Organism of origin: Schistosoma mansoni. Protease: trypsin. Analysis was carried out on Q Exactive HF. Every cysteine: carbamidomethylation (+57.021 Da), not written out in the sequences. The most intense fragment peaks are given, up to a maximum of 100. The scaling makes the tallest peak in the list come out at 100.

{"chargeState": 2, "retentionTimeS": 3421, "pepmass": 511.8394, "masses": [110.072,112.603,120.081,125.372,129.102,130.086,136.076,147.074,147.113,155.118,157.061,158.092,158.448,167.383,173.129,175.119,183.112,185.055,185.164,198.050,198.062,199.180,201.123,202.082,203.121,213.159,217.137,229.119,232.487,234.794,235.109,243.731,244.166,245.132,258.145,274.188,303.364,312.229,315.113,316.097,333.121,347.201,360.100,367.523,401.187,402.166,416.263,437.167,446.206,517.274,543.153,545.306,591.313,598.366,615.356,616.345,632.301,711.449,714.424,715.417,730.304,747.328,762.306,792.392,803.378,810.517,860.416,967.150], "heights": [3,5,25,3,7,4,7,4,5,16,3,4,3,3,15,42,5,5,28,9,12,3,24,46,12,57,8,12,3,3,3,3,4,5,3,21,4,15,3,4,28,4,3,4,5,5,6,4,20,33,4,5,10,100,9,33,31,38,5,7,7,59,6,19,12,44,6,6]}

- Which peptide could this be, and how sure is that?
  VLVLPIVNR
How sure: 0.95
Also possible: none

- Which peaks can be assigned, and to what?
  598.366 is y5+ | 213.159 is b2+ | 810.517 is y7+ | 175.119 is y1+ | 711.449 is y6+ | 185.164 is a2+ | 312.229 is b3+ | 158.092 is y1-NH3+
Likely also present: SNMIIDLDDNEVR, 3+, precursor 511.91. Ions: 202.082 is b2+ | 274.188 is y2+ | 333.121 is b3+ | 446.206 is b4+ | 517.274 is y4+ | 632.301 is y5+ | 747.328 is y6+